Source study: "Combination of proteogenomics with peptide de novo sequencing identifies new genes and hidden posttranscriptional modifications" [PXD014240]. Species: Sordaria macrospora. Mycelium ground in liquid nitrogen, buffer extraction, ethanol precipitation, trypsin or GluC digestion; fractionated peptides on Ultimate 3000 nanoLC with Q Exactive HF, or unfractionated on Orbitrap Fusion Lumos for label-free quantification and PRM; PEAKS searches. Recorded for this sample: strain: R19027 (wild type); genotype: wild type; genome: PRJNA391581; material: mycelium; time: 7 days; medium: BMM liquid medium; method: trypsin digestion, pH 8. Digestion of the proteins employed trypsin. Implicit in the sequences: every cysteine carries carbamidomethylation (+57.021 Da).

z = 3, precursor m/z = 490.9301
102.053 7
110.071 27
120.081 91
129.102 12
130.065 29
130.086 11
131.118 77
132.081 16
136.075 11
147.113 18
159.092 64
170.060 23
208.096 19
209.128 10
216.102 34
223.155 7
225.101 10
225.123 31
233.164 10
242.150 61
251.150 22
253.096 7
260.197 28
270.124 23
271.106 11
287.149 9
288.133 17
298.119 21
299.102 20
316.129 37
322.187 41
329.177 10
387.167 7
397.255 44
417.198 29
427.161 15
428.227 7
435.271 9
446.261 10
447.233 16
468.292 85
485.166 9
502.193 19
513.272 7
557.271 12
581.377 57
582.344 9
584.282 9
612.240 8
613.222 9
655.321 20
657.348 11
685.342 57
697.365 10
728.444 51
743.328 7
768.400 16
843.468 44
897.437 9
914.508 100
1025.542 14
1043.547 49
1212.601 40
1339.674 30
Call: LQWEADFLAHLK
Confidence: 0.99
Also possible: none close
Monoisotopic mass: 1469.7667 Da
Explained intensity: 65%
Cleavages seen: 10 of 11
Protein's organism: Sordaria macrospora
Residues the ladder does not order: L1-Q2
Ion assignments: y1 +K = 147.113; y2 +L = 260.197; y3 +H = 397.255; y4 +A = 468.292; y5 +L = 581.377; y6 +F = 728.444; y7 +D = 843.468; y8 +A = 914.508; y9 +E = 1043.547; b2 +LQ = 242.150; b3 +W = 428.227; b4 +E = 557.271; b6 +AD = 743.328; y1-H2O = 129.102; y1-NH3 = 130.086; y9-H2O = 1025.542; y9-H2O++ = 513.272; y10-NH3 = 1212.601; y11-H2O = 1339.674; b2-NH3 = 225.123; internal-HL-CO = 223.155; internal-HL = 251.150; internal-WE-CO = 288.133; internal-WE-H2O = 298.119; internal-WE = 316.129; internal-LAH = 322.187; internal-WEA = 387.167; internal-LAHL = 435.271; internal-WEAD = 502.193; Imm-H = 110.071; Imm-F = 120.081; Imm-W = 159.092